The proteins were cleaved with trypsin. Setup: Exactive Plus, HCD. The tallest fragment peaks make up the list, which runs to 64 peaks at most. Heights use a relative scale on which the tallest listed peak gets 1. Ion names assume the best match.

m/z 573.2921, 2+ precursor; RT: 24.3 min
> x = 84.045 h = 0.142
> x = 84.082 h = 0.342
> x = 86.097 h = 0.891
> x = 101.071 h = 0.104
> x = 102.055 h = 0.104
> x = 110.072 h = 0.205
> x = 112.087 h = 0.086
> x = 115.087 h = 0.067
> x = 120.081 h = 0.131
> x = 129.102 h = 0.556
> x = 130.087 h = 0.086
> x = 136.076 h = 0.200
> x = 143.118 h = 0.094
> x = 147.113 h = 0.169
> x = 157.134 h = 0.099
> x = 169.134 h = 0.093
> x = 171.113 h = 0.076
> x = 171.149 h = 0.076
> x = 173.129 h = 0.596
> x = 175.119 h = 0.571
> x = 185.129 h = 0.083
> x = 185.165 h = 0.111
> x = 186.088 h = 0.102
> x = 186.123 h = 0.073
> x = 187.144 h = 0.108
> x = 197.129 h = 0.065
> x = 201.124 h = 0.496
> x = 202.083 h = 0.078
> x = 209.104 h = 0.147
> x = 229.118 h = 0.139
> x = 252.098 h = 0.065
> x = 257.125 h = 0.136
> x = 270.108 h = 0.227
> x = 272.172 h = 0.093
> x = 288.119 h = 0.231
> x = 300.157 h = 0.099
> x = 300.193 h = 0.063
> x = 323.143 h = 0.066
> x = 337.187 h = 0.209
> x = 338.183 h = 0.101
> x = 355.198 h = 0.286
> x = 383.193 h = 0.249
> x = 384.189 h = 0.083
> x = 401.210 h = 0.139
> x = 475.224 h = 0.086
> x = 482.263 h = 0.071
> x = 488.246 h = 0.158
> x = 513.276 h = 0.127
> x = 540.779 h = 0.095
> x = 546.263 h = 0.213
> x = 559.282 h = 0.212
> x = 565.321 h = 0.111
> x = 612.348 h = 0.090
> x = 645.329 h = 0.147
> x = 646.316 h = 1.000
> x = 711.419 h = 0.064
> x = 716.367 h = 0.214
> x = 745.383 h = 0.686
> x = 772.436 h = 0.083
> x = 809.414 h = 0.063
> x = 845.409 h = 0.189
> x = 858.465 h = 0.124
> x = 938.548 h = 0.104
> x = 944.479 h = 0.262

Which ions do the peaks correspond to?
84.045 is imm(E-H2O), 86.097 is imm(L/I), 102.055 is a1, 112.087 is imm(R-NH3), 175.119 is y1, 270.108 is b3-H2O, 288.119 is b3, 300.193 is int(IVS), 383.193 is b4-H2O, 384.189 is y3-NH3, 482.263 is b5-H2O, 488.246 is y4, 559.282 is y5, 646.316 is y6, 745.383 is b8, 858.465 is y8

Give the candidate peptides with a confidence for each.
{"EGTIVSASPER": "99%"}

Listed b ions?
b3 and b8.

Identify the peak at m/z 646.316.
The peak at m/z 646.316 is y6: the last 6 residues (SASPER), charge 1+.

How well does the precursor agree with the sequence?
From the calculated m/z, 573.2935, an error of -2.4 ppm follows.

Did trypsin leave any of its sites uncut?
None.